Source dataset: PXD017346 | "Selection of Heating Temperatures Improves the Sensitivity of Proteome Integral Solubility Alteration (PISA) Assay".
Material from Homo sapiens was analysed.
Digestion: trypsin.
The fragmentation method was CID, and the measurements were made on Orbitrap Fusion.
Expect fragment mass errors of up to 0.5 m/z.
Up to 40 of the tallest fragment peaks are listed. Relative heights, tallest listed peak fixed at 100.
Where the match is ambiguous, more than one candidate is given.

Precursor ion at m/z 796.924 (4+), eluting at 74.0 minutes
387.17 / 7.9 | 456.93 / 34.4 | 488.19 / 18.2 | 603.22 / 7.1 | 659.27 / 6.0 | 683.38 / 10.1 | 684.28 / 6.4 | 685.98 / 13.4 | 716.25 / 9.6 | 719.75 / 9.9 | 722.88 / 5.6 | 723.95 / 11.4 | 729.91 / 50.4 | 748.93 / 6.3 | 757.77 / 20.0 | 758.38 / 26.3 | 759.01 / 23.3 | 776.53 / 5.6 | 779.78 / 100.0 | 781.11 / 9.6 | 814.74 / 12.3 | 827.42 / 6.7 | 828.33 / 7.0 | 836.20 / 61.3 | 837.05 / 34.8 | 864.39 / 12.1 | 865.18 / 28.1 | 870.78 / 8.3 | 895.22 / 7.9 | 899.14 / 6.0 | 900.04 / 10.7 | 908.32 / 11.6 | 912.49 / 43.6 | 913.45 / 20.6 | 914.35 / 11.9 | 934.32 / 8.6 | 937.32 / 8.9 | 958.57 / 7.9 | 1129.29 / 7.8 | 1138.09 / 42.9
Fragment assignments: 387.17 y_3+ | 488.19 y_4+ | 716.25 y_6+ | 912.49 y_8+ | 456.93 y_8++ | 685.98 y_12++ | 757.77 y_14++ | 814.74 y_15++ | 870.78 y_16++ | 683.38 b_4+ | 958.57 b_6+ | 722.88 b_11++ | 836.20 b_13++ | 864.39 b_14++ | 908.32 b_15++ | 748.93 y_14-H2O++ | 899.14 b_15-H2O++ | 913.45 y_8+ M+1
Likeliest peptide: (+229.16)-LLVQFQDEGGQLLGSPFDVPVDITPDR, 0.90
Formula: C141[13C]4H227N34[15N]O45
Calculated mass: 3183.6655 Da
Bonds covered: 11 of 26
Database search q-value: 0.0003
Protein match: Notchless protein homolog 1 (NLE1, Q9NVX2)
Position in protein: 17-43
Taxon: Homo sapiens